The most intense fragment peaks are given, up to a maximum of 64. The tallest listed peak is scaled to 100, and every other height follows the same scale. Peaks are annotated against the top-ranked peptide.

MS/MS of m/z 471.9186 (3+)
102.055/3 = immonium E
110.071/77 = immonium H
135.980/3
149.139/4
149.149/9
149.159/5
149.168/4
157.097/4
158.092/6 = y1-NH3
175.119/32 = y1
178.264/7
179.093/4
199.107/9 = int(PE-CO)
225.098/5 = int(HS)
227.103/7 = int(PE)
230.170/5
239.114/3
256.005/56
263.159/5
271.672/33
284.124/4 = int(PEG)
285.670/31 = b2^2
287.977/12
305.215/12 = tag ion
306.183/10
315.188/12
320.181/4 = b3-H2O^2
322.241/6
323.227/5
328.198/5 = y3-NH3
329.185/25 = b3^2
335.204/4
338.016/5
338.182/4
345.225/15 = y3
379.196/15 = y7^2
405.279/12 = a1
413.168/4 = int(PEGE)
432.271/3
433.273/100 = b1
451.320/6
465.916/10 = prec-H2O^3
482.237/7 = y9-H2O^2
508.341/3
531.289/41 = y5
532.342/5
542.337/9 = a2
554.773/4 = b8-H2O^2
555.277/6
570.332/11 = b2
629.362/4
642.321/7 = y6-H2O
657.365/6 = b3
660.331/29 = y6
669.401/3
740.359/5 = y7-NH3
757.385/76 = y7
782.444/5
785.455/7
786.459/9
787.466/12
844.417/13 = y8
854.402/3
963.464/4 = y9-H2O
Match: [TMTpro]-QHSPEGEGLR (almost certain, 99%)
Mods: a TMTpro tag on the N-terminus; Theoretical neutral mass: 1412.7333 Da; Mass error: +0.5 ppm; Backbone bonds with an ion: 7 of 9; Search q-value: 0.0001; From protein: Cardiomyopathy-associated protein 5 (Cmya5, Q70KF4); Order not fixed by the main ion series: G6-E7, G8-L9

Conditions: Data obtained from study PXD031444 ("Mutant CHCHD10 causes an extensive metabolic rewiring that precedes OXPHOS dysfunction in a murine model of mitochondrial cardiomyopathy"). Species of origin: Mus musculus. The sample: material: heart. The enzyme used for digestion was trypsin. Acquisition: HCD on Orbitrap Fusion Lumos.